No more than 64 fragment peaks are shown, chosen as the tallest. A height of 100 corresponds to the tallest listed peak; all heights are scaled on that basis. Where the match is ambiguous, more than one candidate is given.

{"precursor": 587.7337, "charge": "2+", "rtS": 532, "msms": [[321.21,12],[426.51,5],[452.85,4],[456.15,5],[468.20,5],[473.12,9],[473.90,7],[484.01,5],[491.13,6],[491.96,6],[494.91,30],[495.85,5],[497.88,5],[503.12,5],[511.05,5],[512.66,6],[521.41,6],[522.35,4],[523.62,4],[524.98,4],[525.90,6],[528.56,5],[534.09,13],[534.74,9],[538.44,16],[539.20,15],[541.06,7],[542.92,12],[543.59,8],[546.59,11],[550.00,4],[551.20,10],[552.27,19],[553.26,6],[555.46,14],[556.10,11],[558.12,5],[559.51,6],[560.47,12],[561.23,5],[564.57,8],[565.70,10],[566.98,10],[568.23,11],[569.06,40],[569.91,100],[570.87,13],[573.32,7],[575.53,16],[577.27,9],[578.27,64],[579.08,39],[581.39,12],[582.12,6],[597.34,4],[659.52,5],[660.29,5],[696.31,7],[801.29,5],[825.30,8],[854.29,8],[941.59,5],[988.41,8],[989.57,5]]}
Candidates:
1) ADM[Dioxidation]EDLM[Oxidation]SSK [fairly high, 90%]
Cleavages seen: 7 of 9; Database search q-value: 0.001; Protein's organism: Homo sapiens; Measured neutral mass: 1173.453 Da
Ion assignments: y_3 321.21; y_4 468.20; y_8^2 494.91; y_9^2 552.27; precursor-18^2 578.27; y_5 581.39; y_6 696.31; y_7 825.30; b_7 854.29; y_8 988.41; y_8 M+1 989.57

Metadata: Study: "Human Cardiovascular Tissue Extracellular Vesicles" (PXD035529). Tissue enzymatic digestion, serial (ultra)centrifugation, iodixanol density-gradient EV isolation; peptides on Easy-nLC1000 with C18 trap and EASY-Spray column, 90 min gradient, Orbitrap Fusion Lumos, CID ion-trap MS/MS, iodixanol mass excluded. Experimental condition: organism: Homo sapiens; material: aortic valve tissue extracellular vesicles. Digestion protease: trypsin. These are CID spectra acquired on Orbitrap Fusion Lumos. Low-resolution MS/MS; allow 0.5 m/z on fragment masses.